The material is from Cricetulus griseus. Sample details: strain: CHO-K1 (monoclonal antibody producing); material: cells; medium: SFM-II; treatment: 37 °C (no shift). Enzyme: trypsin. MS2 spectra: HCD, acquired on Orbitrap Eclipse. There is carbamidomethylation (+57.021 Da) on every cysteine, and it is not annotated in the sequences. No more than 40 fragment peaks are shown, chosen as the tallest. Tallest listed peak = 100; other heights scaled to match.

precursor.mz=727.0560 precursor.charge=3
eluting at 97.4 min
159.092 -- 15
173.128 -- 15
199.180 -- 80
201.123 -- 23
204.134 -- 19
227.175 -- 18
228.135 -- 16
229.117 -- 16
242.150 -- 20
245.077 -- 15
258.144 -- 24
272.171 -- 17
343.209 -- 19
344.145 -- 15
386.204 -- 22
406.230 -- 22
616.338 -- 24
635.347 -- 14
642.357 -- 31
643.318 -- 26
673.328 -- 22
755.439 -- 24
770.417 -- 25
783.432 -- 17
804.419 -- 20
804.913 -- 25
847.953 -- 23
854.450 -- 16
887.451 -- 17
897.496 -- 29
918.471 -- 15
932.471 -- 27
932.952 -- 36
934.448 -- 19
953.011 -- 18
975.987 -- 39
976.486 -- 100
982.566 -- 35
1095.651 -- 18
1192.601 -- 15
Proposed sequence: SGLQVEDLNQLNIIHVTGTK (prob. 0.90)
PTMs: none | Theoretical neutral mass: 2178.1644 Da | Error: -8.4 ppm | Cleavages seen: 9 of 19 | Stretches of unproven order: S1-L3, D7-Q10, N12-I13, H15-V16, T17-K20
Fragment assignments: y4 (406.23); y6 (642.36); y7 (755.44); y9 (982.57); y10 (1095.65); y14(2+) (783.43); y15(2+) (847.95); y16(2+) (897.50); b3 (258.14); b4 (386.20); y17-NH3(2+) (953.01); int. VED (344.15)